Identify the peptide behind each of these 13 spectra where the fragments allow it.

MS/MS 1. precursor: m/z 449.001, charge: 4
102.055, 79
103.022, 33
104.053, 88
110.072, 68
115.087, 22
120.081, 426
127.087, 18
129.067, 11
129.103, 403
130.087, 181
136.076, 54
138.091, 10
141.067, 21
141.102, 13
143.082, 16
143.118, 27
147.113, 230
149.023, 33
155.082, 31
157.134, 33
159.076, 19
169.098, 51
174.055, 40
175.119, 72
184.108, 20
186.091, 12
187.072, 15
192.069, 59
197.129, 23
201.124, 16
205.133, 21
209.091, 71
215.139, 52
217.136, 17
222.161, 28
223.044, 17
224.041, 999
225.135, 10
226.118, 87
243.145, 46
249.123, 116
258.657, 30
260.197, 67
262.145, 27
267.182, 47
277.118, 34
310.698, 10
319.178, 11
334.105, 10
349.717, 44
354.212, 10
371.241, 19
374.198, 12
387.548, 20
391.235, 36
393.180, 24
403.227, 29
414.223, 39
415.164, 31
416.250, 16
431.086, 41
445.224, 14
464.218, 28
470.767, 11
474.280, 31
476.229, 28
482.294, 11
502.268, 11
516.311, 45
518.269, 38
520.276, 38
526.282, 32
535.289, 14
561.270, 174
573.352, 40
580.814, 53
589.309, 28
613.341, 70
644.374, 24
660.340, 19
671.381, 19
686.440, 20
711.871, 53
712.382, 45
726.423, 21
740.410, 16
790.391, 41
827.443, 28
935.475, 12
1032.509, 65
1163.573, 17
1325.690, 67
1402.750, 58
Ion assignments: y1 +K 147.11, y2 +L 260.20, y3 +M 391.24, y4 +E 520.28, y10 1325.69, y11++ +P 711.87, b2 +NK 243.15, b3 +K 371.24, b9++ 580.81, b9+++ 387.55, b11 +IE 1402.75, y1-H2O 129.10, y1-NH3 130.09, y4-H2O 502.27, b2-H2O 225.14, b2-NH3 226.12, b3-NH3 354.21, PPYRFE internal 790.39, immonium E 102.06, immonium M 104.05, immonium F 120.08, immonium Y 136.08
Call: NKKPPYRFEIEMLK
Confidence: near certain, 99%
Could also be: none
Molecular formula: C83H133N21O21S; Intensity explained: 39%; Measured neutral mass: 1791.975 Da

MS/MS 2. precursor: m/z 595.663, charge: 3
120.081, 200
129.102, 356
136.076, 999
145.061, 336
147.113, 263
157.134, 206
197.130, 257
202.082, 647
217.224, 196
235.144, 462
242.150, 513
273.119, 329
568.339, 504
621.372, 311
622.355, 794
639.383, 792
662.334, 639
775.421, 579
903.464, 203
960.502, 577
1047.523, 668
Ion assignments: y1 +K 147.11, y6 662.33, y7 +I 775.42, y9 +GA 903.46, y10 +G 960.50, y11 +S 1047.52, b2 +QI 242.15, b5 +IVN 568.34, b6 +A 639.38, y1-H2O 129.10, b6-H2O 621.37, b6-NH3 622.36, SG internal 145.06, SGG internal 202.08, SGGA internal 273.12
Call: QIIVNAVSGGAIDTDALK
Confidence: near certain, 99%
Could also be: none
Molecular formula: C77H133N21O27; Intensity explained: 76%; Measured neutral mass: 1783.967 Da

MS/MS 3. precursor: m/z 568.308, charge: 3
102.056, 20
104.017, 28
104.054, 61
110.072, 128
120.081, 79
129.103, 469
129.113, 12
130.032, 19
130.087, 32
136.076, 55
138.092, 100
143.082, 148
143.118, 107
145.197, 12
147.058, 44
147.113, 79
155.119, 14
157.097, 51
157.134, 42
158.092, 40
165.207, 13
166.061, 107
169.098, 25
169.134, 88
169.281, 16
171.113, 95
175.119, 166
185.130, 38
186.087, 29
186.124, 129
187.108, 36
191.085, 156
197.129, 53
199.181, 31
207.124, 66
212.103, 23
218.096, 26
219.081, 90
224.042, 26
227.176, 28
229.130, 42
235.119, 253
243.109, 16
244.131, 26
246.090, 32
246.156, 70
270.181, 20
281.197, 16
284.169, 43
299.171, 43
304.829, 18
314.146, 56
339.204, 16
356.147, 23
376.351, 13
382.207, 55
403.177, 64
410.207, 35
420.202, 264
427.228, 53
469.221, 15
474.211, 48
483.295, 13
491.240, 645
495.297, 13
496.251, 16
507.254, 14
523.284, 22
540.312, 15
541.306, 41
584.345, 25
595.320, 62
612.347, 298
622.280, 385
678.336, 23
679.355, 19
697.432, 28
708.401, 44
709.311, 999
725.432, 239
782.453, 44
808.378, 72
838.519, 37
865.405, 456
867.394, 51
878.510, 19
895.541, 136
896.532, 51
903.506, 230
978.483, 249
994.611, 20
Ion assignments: y1 +R 175.12, y2 +A 246.16, y3 +C[+71.0371] 420.20, y4 +A 491.24, y5 +M 622.28, y6 +S 709.31, y7 +V 808.38, y8 +G 865.41, y9 +L 978.48, b2 +GK 186.12, b6 541.31, b7 +A 612.35, b8 +I 725.43, b9 +L 838.52, b10 +G 895.54, b11 +V 994.61, y1-NH3 158.09, y2-NH3 229.13, y3-NH3 403.18, y4-NH3 474.21, b2-NH3 169.10, b3-H2O 281.20, b4-NH3 339.20, b7-NH3 595.32, b8-NH3 708.40, b10-NH3 878.51, a8 697.43, GV-CO internal 129.10, LG-CO internal 143.12, GV internal 157.10, AI-CO internal 157.13, LG internal 171.11, AI internal 185.13, AN internal 186.09, VS internal 187.11, SM-CO internal 191.09, IL-CO internal 199.18, AC[+71.0371]-CO internal 218.10, SM internal 219.08, IL internal 227.18, GAN internal 243.11, GVS internal 244.13, AC[+71.0371] internal 246.09, LGV internal 270.18, NAI internal 299.17, GANA internal 314.15, immonium M 104.05, immonium R 129.11
Call: GKLGANAILGVSMAC[+71.0371]AR
Confidence: very likely, 90%
Could also be: none
Measured neutral mass: 1701.902 Da

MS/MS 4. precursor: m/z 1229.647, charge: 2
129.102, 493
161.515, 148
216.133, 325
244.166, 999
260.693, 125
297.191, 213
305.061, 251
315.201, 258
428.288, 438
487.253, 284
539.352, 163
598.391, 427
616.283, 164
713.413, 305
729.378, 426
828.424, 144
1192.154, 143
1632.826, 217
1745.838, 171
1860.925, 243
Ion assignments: y2 +PK 244.17, y5 +GGE 487.25, y6 +E 616.28, y7 +L 729.38, y18 1860.93, b2 +SK 216.13, b3 +V 315.20, b4 +I 428.29, b6 +GI 598.39, b7 +D 713.41, y1-H2O 129.10, b3-H2O 297.19
Call: SKVIGIDLGTTNSC[+71.0371]VAVLEGGEPK
Confidence: very likely, 90%
Could also be: none
Measured neutral mass: 2457.279 Da

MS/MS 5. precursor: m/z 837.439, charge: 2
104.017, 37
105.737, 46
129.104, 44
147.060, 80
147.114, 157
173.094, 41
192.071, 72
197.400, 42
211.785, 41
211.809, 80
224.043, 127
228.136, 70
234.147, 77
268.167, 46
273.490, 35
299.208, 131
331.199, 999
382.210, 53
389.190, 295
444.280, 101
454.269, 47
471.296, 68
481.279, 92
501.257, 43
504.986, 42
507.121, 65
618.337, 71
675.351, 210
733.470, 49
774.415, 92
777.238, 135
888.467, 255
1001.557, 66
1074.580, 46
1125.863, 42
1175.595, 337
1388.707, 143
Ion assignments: y1 +K 147.11, y2 +S 234.15, y3 +P 331.20, y4 +I 444.28, y5 +C[+71.0371] 618.34, y6 +G 675.35, y7 +V 774.42, y8 +N 888.47, y9 +L 1001.56, y10 +C[+71.0371] 1175.60, y13 +GGV 1388.71, b2 +AT 173.09, y1-H2O 129.10, b3-H2O 268.17, b5-H2O 382.21, b6-H2O 481.28, LN internal 228.14
Call: ATLGGVC[+71.0371]LNVGC[+71.0371]IPSK
Confidence: very likely, 90%
Could also be: none
Measured neutral mass: 1672.863 Da

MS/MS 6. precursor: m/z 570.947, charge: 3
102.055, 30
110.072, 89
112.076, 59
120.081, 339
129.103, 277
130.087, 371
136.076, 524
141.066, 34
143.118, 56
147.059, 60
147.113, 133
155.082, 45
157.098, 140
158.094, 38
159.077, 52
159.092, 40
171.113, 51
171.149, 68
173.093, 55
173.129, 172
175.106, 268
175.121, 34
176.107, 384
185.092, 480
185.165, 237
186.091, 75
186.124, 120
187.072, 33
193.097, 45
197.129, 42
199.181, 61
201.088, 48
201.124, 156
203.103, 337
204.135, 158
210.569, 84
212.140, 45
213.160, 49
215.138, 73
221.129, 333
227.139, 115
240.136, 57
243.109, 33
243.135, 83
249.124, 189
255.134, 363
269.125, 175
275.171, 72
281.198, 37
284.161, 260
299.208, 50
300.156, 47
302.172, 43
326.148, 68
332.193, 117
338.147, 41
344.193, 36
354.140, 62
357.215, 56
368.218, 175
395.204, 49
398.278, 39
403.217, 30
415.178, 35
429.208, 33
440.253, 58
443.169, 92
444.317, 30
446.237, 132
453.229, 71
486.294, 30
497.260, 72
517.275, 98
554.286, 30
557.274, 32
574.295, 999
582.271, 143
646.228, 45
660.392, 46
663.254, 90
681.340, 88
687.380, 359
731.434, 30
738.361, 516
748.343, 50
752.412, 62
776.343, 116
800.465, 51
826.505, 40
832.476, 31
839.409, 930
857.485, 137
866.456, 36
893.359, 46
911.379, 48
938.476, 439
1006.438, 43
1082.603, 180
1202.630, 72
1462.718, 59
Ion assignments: y1 +K 147.11, y2 +G 204.14, y3 +A 275.17, y4 +G 332.19, y5 +N 446.24, y6 +A 517.28, y7 +G 574.30, y8 +I 687.38, y8++ 344.19, y9 +L 800.47, y10 +G 857.49, y15 1462.72, b2 +FT 249.12, b8 911.38, y1-H2O 129.10, y1-NH3 130.09, y2-H2O 186.12, y5-NH3 429.21, y7-NH3 557.27, b8-H2O 893.36, b9-H2O 1006.44, a2 221.13, GAN internal 243.11, PGN internal 269.13, PGNC[+71.0371] internal 443.17, PGNC[+71.0371]YG internal 663.25, immonium F 120.08, immonium Y 136.08
Call: FTPGNC[+71.0371]YGLIGANGAGK
Confidence: very likely, 90%
Could also be: none
Measured neutral mass: 1709.819 Da

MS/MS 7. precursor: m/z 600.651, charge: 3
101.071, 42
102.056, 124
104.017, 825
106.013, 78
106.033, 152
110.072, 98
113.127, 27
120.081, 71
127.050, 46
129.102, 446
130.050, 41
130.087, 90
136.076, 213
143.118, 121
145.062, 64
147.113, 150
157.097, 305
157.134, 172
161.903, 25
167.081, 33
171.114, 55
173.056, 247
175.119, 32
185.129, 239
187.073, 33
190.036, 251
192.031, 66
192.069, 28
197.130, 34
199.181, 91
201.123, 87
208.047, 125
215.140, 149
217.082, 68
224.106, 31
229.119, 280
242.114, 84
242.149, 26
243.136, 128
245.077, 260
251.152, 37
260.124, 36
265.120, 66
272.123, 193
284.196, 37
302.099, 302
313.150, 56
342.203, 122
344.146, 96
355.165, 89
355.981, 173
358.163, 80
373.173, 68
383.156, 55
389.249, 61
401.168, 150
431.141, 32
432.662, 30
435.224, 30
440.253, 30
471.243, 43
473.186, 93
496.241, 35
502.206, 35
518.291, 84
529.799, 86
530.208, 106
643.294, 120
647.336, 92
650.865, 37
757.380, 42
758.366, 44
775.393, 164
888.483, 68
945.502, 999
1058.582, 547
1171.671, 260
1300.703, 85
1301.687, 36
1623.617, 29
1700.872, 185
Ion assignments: y1 +K 147.11, y3 +NK 389.25, y4 +E 518.29, y5 +E 647.34, y6 +Q 775.39, y7 +L 888.48, y8 +G 945.50, y9 +I 1058.58, y9++ 529.80, y10 +I 1171.67, y11 +E 1300.70, y11++ 650.87, y15 1700.87, b2 +VG 157.10, b3 +D 272.12, b4 +E 401.17, y1-NH3 130.09, y6-H2O 757.38, y6-NH3 758.37, b4-H2O 383.16, a2 129.10, a4 373.17, IIG internal 284.20, GDE internal 302.10, VEI internal 342.20, DEV internal 344.15, EVE internal 358.16, EVEI internal 471.24, DEVE internal 473.19, immonium Q 101.07, immonium E 102.06
Call: VGDEVEIIGLQEENKK
Confidence: near certain, 99%
Could also be: none
Molecular formula: C77H130N20O29; Intensity explained: 50%; Measured neutral mass: 1798.931 Da

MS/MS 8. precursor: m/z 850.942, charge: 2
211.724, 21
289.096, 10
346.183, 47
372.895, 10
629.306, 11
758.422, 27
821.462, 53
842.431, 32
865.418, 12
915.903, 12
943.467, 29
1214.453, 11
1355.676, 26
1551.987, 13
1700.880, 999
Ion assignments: y3 +NGR 346.18, y7 758.42, b8 943.47, b12 1355.68, p-NH3++ 842.43, p 1700.88
Call: RMLQEAVDALIDNGR
Confidence: toss-up, 60%
Could also be: none
Measured neutral mass: 1699.869 Da

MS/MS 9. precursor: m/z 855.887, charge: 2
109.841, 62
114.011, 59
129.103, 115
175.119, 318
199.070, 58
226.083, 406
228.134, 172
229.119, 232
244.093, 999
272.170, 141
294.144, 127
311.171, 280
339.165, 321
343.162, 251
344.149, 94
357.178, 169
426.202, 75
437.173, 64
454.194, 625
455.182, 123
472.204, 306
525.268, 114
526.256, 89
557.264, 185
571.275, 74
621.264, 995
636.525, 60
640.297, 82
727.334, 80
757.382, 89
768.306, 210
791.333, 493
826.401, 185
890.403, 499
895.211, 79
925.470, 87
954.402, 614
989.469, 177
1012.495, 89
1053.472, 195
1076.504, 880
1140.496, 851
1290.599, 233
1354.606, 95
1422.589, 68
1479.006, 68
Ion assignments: y1 +R 175.12, y3 +M(+15.99)D 437.17, y5 +PS 621.26, y6 +M(+15.99) 768.31, y8 +VS 954.40, y9 +V 1053.47, y10 +S 1140.50, y12 +DV 1354.61, b2 +EN 244.09, b3 +I 357.18, b4 +D 472.20, b5 +V 571.28, b7 +SV 757.38, y7-CH4SO 791.33, y8-CH4SO 890.40, y9-CH4SO 989.47, y10-CH4SO 1076.50, y12-CH4SO 1290.60, b2-H2O 226.08, b3-H2O 339.17, b4-H2O 454.19, b4-NH3 455.18, b6-H2O 640.30, b9-H2O 925.47, NI internal 228.13, ID internal 229.12, NID internal 343.16
Call: ENIDVSVVSM(+15.99)PSM(+15.99)DR
Confidence: near certain, 98%
Could also be: none
Molecular formula: C68H115N19O28S2; Intensity explained: 82%; Measured neutral mass: 1709.759 Da

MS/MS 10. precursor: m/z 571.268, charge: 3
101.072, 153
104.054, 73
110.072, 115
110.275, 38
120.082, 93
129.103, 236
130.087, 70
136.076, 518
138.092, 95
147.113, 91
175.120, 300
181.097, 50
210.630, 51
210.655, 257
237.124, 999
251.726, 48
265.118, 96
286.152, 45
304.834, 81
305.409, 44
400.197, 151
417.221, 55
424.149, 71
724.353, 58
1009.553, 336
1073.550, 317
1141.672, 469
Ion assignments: y1 +R 175.12, y9 1073.55, y12++ +QMD 724.35, b2 +TY 265.12, y9-CH4SO 1009.55, a2 237.12, immonium Q 101.07, immonium M 104.05, immonium Y 136.08
Call: TYQMDPANRM(+15.99)EALR
Confidence: toss-up, 55%
Could also be: TYQM(+15.99)DPANRMEALR (long shot, 5%)
These differ only in where the modification sits.
Measured neutral mass: 1710.782 Da

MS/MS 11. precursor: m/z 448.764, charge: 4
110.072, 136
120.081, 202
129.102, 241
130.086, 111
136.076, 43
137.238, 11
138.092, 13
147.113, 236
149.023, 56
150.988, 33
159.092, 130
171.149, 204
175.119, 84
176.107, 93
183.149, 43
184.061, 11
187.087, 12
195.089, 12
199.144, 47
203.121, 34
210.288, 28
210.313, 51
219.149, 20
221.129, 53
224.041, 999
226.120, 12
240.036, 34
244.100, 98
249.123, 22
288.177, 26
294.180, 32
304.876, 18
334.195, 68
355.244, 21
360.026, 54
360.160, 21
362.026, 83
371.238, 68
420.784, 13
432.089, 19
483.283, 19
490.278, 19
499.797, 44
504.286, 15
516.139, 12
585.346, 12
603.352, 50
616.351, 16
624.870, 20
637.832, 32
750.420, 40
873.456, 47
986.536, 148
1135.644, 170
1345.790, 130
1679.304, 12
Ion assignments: y1 +R 175.12, y5+++ 219.15, y9++ 499.80, y10 +H 1135.64, y11++ +L 624.87, y12 +P 1345.79, b2 +VV 199.14, y11-NH3++ 616.35, a2 171.15, immonium H 110.07, immonium F 120.08
Call: VVFTPLHGTANKPVRR
Confidence: very likely, 90%
Could also be: none
Molecular formula: C81H134N26O20; Intensity explained: 25%; Measured neutral mass: 1791.027 Da

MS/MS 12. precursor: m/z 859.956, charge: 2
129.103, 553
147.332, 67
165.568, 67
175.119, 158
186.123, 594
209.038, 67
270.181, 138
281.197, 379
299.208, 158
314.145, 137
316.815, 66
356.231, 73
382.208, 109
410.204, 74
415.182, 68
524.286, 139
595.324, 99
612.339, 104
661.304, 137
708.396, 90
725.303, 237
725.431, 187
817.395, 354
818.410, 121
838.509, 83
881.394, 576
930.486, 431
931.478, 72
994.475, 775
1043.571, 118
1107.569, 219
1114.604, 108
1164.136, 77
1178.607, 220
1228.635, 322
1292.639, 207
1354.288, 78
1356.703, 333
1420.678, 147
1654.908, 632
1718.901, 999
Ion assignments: y1 +R 175.12, y6 725.30, y8 +GV 881.39, y9 +L 994.48, y10 +I 1107.57, y11 +A 1178.61, y12 +N 1292.64, y14 +GA 1420.68, b2 +GK 186.12, b3 +L 299.21, b4 +G 356.23, b7 +ANA 612.34, b8 +I 725.43, b9 +L 838.51, y6-CH4SO 661.30, y8-CH4SO 817.40, y11-CH4SO 1114.60, y12-CH4SO 1228.64, y14-CH4SO 1356.70, b3-H2O 281.20, b6-NH3 524.29, b7-NH3 595.32, b8-NH3 708.40, p 1718.90, LGV internal 270.18, GANA internal 314.15
Call: GKLGANAILGVSM[+15.9949]AC[+71.0371]AR
Confidence: very likely, 90%
Could also be: none
Measured neutral mass: 1717.897 Da

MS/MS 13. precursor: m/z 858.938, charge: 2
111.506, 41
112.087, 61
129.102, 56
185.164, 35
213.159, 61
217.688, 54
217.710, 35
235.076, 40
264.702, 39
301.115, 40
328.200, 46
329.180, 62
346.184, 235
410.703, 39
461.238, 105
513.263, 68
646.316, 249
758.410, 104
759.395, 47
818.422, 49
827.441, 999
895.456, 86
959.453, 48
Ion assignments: y3 +NGR 346.18, y7 758.41, b8 959.45, y10-H2O++ 513.26, immonium R-NH3 112.09
Call: RM(+15.99)LQEAVDALIDNGR
Confidence: toss-up, 60%
Could also be: none
Measured neutral mass: 1715.861 Da

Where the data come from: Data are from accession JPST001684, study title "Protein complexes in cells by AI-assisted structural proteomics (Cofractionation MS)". Biological source: Bacillus subtilis subsp. subtilis str. 168. Proteins were proteolysed with trypsin. For these measurements the instrument was Q Exactive.